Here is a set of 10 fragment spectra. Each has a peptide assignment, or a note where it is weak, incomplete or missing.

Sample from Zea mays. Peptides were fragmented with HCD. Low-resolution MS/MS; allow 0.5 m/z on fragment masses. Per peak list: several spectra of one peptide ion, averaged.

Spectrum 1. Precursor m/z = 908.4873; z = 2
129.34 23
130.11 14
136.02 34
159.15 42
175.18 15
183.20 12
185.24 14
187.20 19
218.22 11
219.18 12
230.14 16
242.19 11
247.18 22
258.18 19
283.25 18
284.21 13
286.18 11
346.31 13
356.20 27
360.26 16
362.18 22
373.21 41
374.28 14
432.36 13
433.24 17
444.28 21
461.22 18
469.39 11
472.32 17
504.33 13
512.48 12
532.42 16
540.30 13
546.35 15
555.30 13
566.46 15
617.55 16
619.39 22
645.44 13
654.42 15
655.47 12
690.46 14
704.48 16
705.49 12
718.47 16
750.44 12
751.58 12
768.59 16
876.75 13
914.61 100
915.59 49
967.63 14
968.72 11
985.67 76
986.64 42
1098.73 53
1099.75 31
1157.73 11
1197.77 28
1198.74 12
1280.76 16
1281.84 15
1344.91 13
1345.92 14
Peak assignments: 218.22 = y2, 432.36 = y4, 546.35 = y5, 617.55 = y6, 704.48 = y7, 914.61 = y9, 985.67 = y10, 1098.73 = y11, 1197.77 = y12, 1344.91 = y13, 258.18 = b2, 373.21 = b3, 472.32 = b4, 619.39 = b5, 718.47 = b6, 967.63 = y10-H2O, 230.14 = a2, 444.28 = a4, 690.46 = a6, 374.28 = b3 13C, 915.59 = y9 13C, 968.72 = y10-H2O 13C, 986.64 = y10 13C, 1099.75 = y11 13C, 1198.74 = y12 13C
Hits:
* WADVM(ox)VIAPLSANTLAK (99%)
Mods: oxidation on M5
Calculated monoisotopic mass: 1814.9601 Da
Matched intensity: 52%

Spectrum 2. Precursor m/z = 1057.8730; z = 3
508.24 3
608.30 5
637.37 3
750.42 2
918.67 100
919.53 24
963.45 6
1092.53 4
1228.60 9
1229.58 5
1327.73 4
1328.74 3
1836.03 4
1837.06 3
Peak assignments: 508.24 = y4, 637.37 = y5, 750.42 = y6, 1228.60 = y10, 1327.73 = y11, 1836.03 = y17, 918.67 = y17++, 608.30 = a6, 1229.58 = y10 13C, 1328.74 = y11 13C, 1837.06 = y17 13C
Hits:
* WGSSAFQNM(ox)LVVPPGSGIVHQVNLEYLGR (75%)
* W(ox)GSSAFQNMLVVPPGSGIVHQVNLEYLGR (10%)
The site of the modification is ambiguous.

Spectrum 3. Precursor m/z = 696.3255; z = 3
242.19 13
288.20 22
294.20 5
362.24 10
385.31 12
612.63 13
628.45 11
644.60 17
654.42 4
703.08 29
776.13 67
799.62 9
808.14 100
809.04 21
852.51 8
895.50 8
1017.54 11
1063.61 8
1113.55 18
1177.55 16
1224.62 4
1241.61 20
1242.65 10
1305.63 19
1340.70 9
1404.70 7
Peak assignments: 385.31 = y3, 1017.54 = y8, 1177.55 = y9, 1305.63 = y10, 1404.70 = y11, 703.08 = y11++, 808.14 = y13++, 644.60 = y10-H2O++, 1241.61 = b11-NH3, 288.20 = b2 or y2, 1242.65 = b11-NH3 13C
Hits:
* WTGQPLVQC(cam)TSHM(ox)C(cam)PIR (90%)
Mods: carbamidomethylation on C9, oxidation on M13 and carbamidomethylation on C14
Calculated monoisotopic mass: 2085.9547 Da
Matched intensity: 56%

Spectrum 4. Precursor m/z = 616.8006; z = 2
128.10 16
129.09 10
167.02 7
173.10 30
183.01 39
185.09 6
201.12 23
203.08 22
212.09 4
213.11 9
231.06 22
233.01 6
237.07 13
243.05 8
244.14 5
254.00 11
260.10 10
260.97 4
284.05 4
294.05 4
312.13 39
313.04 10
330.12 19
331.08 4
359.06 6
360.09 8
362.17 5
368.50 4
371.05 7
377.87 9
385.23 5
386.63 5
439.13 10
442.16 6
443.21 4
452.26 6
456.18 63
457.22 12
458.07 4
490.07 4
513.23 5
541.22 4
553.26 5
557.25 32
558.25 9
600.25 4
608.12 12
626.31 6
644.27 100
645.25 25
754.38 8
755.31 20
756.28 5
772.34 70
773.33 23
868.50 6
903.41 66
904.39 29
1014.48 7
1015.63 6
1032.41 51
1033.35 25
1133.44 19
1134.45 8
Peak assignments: 203.08 = y2, 359.06 = y3, 456.18 = y4, 557.25 = y5, 644.27 = y6, 772.34 = y7, 386.63 = y7++, 903.41 = y8, 452.26 = y8++, 1032.41 = y9, 1133.44 = y10, 201.12 = b2, 330.12 = b3, 185.09 = y2-H2O, 439.13 = y4-NH3, 626.31 = y6-H2O, 754.38 = y7-H2O, 755.31 = y7-NH3, 377.87 = y7-H2O++, 1014.48 = y9-H2O, 183.01 = b2-H2O, 312.13 = b3-H2O, 173.10 = a2, 457.22 = y4 13C, 558.25 = y5 13C, 645.25 = y6 13C, 756.28 = y7-NH3 13C, 773.33 = y7 13C, 904.39 = y8 13C, 1033.35 = y9 13C, 1134.45 = y10 13C
Hits:
* VTEMQSTPRPS (99%)
Mods: none
Calculated monoisotopic mass: 1231.5867 Da
Matched intensity: 77%

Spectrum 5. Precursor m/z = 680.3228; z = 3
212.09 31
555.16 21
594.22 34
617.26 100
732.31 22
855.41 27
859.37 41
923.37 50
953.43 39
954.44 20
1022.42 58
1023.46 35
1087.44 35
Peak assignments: 594.22 = y5, 923.37 = y8, 953.43 = b8, 954.44 = b8 13C
Hits:
* VWLDPNEVYEISM(ox)ANSR (60%)
* something unlisted (40%)

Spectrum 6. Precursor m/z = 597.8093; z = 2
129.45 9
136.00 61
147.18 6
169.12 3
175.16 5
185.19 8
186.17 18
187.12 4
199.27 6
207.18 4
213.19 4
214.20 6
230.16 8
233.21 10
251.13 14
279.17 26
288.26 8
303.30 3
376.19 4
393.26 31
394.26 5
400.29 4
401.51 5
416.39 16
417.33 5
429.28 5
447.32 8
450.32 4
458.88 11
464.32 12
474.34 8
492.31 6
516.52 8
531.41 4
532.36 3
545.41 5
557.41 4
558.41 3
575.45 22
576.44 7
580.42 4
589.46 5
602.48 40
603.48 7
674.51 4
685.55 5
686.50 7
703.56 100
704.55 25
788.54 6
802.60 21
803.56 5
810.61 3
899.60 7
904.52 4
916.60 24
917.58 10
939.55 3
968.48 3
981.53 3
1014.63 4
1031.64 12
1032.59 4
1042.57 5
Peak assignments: 147.18 = y1, 303.30 = y2, 416.39 = y3, 545.41 = y4, 602.48 = y5, 703.56 = y6, 802.60 = y7, 916.60 = y8, 458.88 = y8++, 1031.64 = y9, 279.17 = b2, 393.26 = b3, 492.31 = b4, 685.55 = y6-H2O, 686.50 = y6-NH3, 899.60 = y8-NH3, 1014.63 = y9-NH3, 376.19 = b3-NH3, 474.34 = b4-H2O, 575.45 = b5-H2O, 251.13 = a2, 464.32 = a4, 394.26 = b3 13C, 417.33 = y3 13C, 603.48 = y5 13C, 704.55 = y6 13C, 803.56 = y7 13C, 917.58 = y8 13C, 1032.59 = y9 13C
Hits:
* YDNVTGELRK (99%)
Mods: none
Calculated monoisotopic mass: 1193.6041 Da
Matched intensity: 64%

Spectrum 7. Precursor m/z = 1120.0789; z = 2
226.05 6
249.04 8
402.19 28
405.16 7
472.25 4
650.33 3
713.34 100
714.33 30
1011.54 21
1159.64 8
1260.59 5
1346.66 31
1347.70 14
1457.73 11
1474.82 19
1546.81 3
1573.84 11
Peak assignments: 402.19 = y3, 713.34 = y6, 1011.54 = y9, 1346.66 = y12, 1474.82 = y13, 1573.84 = y14, 405.16 = b3, 1457.73 = y13-NH3, 249.04 = a2, 714.33 = y6 13C, 1347.70 = y12 13C
Hits:
* YLQNFVQSTFNALPVDQVR (90%)
Mods: none
Calculated monoisotopic mass: 2238.1433 Da
Matched intensity: 91%

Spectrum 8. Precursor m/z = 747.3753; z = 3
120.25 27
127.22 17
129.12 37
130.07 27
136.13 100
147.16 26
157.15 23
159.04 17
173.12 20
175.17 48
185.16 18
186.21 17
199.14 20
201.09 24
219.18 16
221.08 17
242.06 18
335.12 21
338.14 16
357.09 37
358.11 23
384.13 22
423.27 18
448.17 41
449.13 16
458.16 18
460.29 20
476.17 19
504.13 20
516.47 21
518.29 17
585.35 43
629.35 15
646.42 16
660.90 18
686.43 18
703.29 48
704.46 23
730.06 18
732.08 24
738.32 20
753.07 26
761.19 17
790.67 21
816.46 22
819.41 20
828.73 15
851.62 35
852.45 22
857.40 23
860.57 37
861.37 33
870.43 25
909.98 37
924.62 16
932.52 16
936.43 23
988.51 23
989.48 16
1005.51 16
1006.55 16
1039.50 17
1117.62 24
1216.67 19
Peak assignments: 147.16 = y1, 518.29 = y4, 646.42 = y5, 703.29 = y6, 816.46 = y7, 988.51 = y9, 1117.62 = y10, 1216.67 = y11, 732.08 = y13++, 860.57 = y15++, 909.98 = y16++, 221.08 = b2, 335.12 = b3, 129.12 = y1-H2O, 629.35 = y5-NH3, 686.43 = y6-NH3, 870.43 = y8-NH3, 851.62 = y15-H2O++, 504.13 = b5-NH3, 136.13 = Imm-Y, 704.46 = y6 13C, 989.48 = y9 13C
Hits:
* YGNSVQEVM(ox)VETALGKEELK (99%)
Mods: oxidation on M9
Calculated monoisotopic mass: 2239.1042 Da
Matched intensity: 40%

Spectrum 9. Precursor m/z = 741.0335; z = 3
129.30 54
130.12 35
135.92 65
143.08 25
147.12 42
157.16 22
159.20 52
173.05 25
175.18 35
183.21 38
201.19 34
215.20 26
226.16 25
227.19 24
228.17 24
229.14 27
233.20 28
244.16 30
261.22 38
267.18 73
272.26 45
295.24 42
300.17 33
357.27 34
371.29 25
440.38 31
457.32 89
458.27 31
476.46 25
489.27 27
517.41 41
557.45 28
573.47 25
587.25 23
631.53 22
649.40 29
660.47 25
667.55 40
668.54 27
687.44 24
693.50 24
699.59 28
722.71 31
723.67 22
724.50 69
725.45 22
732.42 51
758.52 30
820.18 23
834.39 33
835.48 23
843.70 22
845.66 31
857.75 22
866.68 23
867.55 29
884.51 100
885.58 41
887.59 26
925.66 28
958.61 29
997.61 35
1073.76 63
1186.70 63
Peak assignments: 175.18 = y1, 457.32 = y4, 229.14 = y4++, 667.55 = y6, 724.50 = y7, 884.51 = y8, 997.61 = y9, 300.17 = b2, 371.29 = b3, 732.42 = b6, 157.16 = y1-H2O, 215.20 = y2-NH3, 649.40 = y6-H2O, 867.55 = y8-NH3, 843.70 = y15-H2O++, 660.47 = b11-H2O++, 272.26 = a2, 159.20 = Imm-W, 458.27 = y4 13C, 725.45 = y7 13C, 885.58 = y8 13C
Hits:
* WLAFDVSYNQLC(cam)GPIPQGR (99%)
Mods: carbamidomethylation on C12
Calculated monoisotopic mass: 2220.0786 Da
Matched intensity: 38%

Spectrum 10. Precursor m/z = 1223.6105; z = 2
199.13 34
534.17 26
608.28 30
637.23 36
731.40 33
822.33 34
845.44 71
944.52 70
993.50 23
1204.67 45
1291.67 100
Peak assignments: 731.40 = y7, 845.44 = y8, 944.52 = y9, 1204.67 = y11, 1291.67 = y12, 637.23 = b6, 822.33 = b8
Hits:
* YGDAETGQSVFSFIVNVVESAVK (90%)
Mods: none
Calculated monoisotopic mass: 2445.2064 Da
Matched intensity: 77%